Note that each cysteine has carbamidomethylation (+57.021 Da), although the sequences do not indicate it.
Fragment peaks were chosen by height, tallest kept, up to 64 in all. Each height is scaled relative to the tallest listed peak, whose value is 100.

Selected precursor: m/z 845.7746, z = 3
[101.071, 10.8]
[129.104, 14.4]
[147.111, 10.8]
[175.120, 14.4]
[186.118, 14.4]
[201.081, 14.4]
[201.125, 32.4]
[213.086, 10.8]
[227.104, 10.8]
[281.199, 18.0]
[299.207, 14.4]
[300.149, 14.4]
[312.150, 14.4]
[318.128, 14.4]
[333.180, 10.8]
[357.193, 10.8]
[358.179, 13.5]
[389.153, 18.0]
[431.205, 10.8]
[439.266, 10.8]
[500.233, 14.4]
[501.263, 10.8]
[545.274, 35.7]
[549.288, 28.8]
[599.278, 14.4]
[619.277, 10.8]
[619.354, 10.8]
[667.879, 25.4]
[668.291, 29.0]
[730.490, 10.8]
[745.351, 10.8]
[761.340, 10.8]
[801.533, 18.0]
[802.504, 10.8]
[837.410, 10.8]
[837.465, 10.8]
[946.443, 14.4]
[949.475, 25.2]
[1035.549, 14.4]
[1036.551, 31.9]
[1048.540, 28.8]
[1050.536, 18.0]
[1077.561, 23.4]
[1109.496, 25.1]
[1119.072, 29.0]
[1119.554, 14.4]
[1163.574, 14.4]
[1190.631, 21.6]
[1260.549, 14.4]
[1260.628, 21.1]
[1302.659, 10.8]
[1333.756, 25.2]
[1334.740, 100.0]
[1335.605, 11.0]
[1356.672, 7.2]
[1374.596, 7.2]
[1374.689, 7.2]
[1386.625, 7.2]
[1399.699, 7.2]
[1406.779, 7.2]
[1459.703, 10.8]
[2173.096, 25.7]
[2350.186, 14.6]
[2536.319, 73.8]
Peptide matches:
#1 GKLTGM(ox)AFRVPTPDVSVVDLTCR, 0.90
Modifications: oxidation on M6; Molecular formula: C109H183N31O34S2; Error: +1.4 ppm; Bond coverage: 8 of 22; Neutral mass: 2534.302 Da; Residues the ladder does not order: G1-K2, T4-T12, S16-D19, L20-C22
Matched peaks:
175.120 → y1+
281.199 → b3-H2O+
299.207 → b3+
318.128 → y2-NH3+
439.266 → b5-H2O+
549.288 → y4+
745.351 → y6-H2O+
949.475 → y8+
1048.540 → y9+
1119.072 → y20++
1163.574 → y10+
1260.628 → y11+
2350.186 → y21+

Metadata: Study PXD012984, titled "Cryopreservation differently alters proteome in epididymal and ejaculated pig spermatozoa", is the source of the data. Species: Sus scrofa domesticus. Sample details: material: spermatozoa. The protease used was trypsin. The measurements were made on TripleTOF 5600.